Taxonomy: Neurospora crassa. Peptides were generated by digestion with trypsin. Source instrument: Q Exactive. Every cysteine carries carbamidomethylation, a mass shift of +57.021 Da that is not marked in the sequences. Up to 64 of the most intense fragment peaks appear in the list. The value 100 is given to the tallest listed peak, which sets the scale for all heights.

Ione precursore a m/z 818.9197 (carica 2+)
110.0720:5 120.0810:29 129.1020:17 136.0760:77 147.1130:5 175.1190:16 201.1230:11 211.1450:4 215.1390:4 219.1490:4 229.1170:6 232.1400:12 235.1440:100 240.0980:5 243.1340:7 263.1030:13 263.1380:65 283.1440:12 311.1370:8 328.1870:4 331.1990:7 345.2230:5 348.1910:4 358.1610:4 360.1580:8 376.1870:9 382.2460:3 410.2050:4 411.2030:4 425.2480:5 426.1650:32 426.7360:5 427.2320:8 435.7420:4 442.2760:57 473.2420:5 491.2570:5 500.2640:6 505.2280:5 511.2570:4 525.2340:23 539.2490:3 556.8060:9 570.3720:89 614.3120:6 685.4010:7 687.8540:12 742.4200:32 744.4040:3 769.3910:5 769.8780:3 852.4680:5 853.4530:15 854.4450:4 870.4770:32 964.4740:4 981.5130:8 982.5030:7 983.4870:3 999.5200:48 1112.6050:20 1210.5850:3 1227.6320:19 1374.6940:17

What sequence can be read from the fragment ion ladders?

The precursor has m/z 818.9197 and charge 2+, which gives a neutral mass of 1635.825 Da.

y-ion ladder, read starting at the C-terminus, from H2O plus a proton (19.018):
y1 175.1190: +156.1012 = R
y2 232.1400: +57.0210 = G
y3 345.2230: +113.0830 = L/I
y4 442.2760: +97.0530 = P
y5 570.3720: +128.0960 = K
y6 685.4010: +115.0290 = D
y7 742.4200: +57.0190 = G
y8 870.4770: +128.0570 = Q
y9 999.5200: +129.0430 = E
y10 1112.6050: +113.0850 = L/I
y11 1227.6320: +115.0270 = D
y12 1374.6940: +147.0620 = F
Final y -> MH+: 262.14 = a gap that could be V + Y

b ions in order from the N-terminus, measured from a proton (1.007):
b2 263.1380: +262.1307 = a gap that could be V + Y
b3 410.2050: +147.0670 = F
b4 525.2340: +115.0290 = D

Result: {262.1307}FDLEQGDKPLGR, incomplete where a mass is shown. Each L may be isoleucine.

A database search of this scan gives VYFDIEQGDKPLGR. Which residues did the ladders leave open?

262.1307 Da is VY, whose residues add up to 262.132.
Total: 1635.826 Da calculated, 1635.825 Da from the precursor.

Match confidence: near certain
Annotated peaks: y(1) at 175.1190, y(2) at 232.1400, y(3) at 345.2230, y(4) at 442.2760, y(5) at 570.3720, y(6) at 685.4010, y(7) at 742.4200, y(8) at 870.4770, y(8)^2 at 435.7420, y(9) at 999.5200, y(9)^2 at 500.2640, y(10) at 1112.6050, y(10)^2 at 556.8060, y(11) at 1227.6320, y(12) at 1374.6940, y(12)^2 at 687.8540, y(13)^2 at 769.3910, b(2) at 263.1380, b(3) at 410.2050, b(4) at 525.2340, y(4)-17 at 425.2480, y(8)-18 at 852.4680, y(8)-17 at 853.4530, y(8)-18^2 at 426.7360, y(8)-17^2 at 427.2320, y(9)-18 at 981.5130, y(9)-17 at 982.5030, y(9)-18^2 at 491.2570, a(2) at 235.1440, DI-28 internal at 201.1230, PL internal at 211.1450, IE-28 internal at 215.1390, DI internal at 229.1170, IE internal at 243.1340, FD internal at 263.1030, YF-28 internal at 283.1440, YF internal at 311.1370, DIE internal at 358.1610, FDI internal at 376.1870, YFD internal at 426.1650, FDIE internal at 505.2280, YFDI internal at 539.2490, immonium F at 120.0810, immonium Y at 136.0760